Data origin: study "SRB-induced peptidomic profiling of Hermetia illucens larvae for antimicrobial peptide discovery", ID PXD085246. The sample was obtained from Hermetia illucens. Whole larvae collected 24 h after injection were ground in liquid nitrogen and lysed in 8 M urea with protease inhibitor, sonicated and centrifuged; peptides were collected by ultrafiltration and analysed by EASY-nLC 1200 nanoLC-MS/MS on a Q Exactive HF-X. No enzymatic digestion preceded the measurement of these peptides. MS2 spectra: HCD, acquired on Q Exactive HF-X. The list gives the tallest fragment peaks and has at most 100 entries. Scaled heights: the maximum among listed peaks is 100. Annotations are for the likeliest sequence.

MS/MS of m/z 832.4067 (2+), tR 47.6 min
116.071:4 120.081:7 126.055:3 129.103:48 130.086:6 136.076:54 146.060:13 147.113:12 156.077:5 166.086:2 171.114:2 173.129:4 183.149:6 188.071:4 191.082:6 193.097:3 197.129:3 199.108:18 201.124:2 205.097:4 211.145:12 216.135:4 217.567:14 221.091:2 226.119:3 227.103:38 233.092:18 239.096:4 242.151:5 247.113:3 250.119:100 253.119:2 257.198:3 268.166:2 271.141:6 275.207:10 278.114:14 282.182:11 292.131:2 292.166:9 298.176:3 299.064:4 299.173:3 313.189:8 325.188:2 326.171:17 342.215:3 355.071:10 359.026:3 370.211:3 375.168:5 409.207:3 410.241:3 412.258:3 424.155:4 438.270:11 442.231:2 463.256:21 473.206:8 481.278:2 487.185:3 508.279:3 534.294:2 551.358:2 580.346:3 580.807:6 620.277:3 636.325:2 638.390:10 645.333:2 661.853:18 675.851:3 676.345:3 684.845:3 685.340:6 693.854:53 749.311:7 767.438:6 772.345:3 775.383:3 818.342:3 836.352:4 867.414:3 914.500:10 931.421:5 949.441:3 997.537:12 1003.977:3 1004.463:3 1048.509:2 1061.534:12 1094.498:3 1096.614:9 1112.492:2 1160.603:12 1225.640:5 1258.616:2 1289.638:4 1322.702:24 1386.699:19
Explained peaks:
147.113  y1+
275.207  y2+
438.270  y3+
551.358  y4+
638.390  y5+
767.438  y6+
914.500  y7+
1061.534  y8+
1160.603  y9+
580.807  y9++
1289.638  y10+
645.333  y10++
1386.699  y11+
693.854  y11++
775.383  y12++
278.114  b2+
375.168  b3+
129.103  y1-H2O+
130.086  y1-NH3+
257.198  y2-H2O+
997.537  y8-CH4SO+
636.325  y10-H2O++
1322.702  y11-CH4SO+
661.853  y11-CH4SO++
684.845  y11-H2O++
685.340  y11-NH3++
487.185  b4-NH3+
250.119  a2+
173.129  SI-CO internal
199.108  PE-CO internal
201.124  SI internal
227.103  PE internal
247.113  VM[Oxidation] internal
292.166  YK internal
326.171  PEV internal
424.155  M[Oxidation]FE internal
473.206  PEVM[Oxidation] internal
620.277  PEVM[Oxidation]F internal
120.081  Imm-F
136.076  Imm-Y
Top candidate: NYPEVM[Oxidation]FESIYKK
Probability: 99%
Other possibilities: none in contention
Elemental formula: C77H114N16O23S | Monoisotopic mass: 1662.7963 Da | Cleavages seen: 12 of 12 | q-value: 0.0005 | From protein: Uncharacterized protein (HERILL_LOCUS4192, A0A7R8UJC0) | Location: 1088-1100 | Protein's organism: Hermetia illucens | Precursor neutral mass: 1662.799 Da